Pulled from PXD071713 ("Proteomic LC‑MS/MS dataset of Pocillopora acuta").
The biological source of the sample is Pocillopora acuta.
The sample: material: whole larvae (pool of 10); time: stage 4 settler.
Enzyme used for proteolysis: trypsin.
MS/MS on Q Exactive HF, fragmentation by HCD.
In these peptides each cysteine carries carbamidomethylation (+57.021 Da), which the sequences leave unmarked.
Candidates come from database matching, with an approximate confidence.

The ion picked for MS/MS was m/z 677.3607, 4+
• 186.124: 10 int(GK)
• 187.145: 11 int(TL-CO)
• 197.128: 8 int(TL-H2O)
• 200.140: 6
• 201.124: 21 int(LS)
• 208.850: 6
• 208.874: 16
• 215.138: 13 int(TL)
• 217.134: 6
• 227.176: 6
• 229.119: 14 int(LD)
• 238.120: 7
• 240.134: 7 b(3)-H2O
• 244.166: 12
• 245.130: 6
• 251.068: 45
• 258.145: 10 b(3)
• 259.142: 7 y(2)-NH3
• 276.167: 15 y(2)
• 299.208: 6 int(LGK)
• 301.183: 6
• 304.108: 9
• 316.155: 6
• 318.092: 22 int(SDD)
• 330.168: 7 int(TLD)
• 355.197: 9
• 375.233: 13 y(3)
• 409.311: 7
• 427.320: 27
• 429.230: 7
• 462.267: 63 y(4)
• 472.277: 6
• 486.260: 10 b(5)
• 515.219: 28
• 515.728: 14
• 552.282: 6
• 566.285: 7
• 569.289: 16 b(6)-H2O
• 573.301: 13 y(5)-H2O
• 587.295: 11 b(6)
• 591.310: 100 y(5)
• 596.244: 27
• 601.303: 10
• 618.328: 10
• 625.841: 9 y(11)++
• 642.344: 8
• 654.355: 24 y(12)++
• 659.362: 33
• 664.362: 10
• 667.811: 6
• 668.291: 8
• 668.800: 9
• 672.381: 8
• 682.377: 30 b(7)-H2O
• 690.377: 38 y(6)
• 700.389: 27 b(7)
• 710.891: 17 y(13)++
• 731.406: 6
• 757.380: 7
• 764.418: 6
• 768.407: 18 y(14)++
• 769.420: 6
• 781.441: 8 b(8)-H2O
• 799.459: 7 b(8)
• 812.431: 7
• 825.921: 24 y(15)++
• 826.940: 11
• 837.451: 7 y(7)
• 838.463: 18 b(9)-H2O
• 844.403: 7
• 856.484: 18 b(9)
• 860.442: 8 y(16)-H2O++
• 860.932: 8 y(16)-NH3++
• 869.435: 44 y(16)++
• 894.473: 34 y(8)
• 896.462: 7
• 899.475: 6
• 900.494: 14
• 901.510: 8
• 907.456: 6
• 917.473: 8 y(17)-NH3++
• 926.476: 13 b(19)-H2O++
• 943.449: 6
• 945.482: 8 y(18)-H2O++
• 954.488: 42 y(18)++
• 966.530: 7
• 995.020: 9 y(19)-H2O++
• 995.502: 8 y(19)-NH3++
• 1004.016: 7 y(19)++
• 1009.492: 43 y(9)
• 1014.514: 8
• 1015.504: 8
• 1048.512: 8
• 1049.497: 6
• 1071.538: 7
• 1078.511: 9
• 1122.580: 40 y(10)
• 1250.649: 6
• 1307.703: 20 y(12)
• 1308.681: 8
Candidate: VGTLDTLVGLSDDLGKLDGFVESVTR
Chance of being right: 0.99
Monoisotopic mass: 2705.4123 Da
Explained intensity: 63%
Order not shown by the fragments: V1-T3, L4-D5, T25-R26